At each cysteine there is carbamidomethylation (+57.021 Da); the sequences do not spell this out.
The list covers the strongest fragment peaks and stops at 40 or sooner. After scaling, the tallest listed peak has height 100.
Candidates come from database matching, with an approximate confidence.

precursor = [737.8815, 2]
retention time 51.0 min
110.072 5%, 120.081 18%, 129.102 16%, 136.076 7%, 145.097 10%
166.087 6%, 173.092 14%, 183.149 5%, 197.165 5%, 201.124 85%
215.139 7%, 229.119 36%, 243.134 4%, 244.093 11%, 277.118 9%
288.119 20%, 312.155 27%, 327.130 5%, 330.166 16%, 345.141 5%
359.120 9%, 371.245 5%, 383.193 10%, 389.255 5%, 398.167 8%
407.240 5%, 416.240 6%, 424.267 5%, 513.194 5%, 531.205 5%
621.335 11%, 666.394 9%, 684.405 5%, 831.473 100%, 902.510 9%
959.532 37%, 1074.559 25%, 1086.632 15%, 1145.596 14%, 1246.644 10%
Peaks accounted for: y1 166.087, y5 621.335, y7 831.473, y7(2+) 416.240, y8 902.510, y9 959.532, y10 1074.559, y11 1145.596, y12 1246.644, b2 229.119, b3 330.166, y2-H2O 277.118, b3-H2O 312.155, b4-H2O 383.193, a2 201.124, internal-TA-CO 145.097, internal-TA 173.092, internal-IT 215.139, internal-IE 243.134, internal-ADG 244.093, internal-TAD 288.119, internal-TADG 345.141, internal-PLGR 424.267, internal-PLGRIE 666.394, imm(F) 120.081
ID: DITADGAPLGRIEF - 99%
Elemental formula: C65H103N17O22
Monoisotopic mass: 1473.7464 Da
Error: +1.4 ppm
Intensity explained: 83%
Bonds covered: 8 of 13
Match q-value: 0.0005
Peptide ends: one end was not made by the enzyme
Order not fixed by the main ion series: D1-I2, P8-L9, G10-E13

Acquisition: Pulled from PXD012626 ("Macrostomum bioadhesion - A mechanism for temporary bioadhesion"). organism=Macrostomum lignano. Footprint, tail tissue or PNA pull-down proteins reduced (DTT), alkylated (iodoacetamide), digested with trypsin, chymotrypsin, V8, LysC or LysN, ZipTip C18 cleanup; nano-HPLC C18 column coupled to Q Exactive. Peptides were generated by digestion with Lys-N. Peptides were fragmented with HCD and the spectra were recorded on Q Exactive.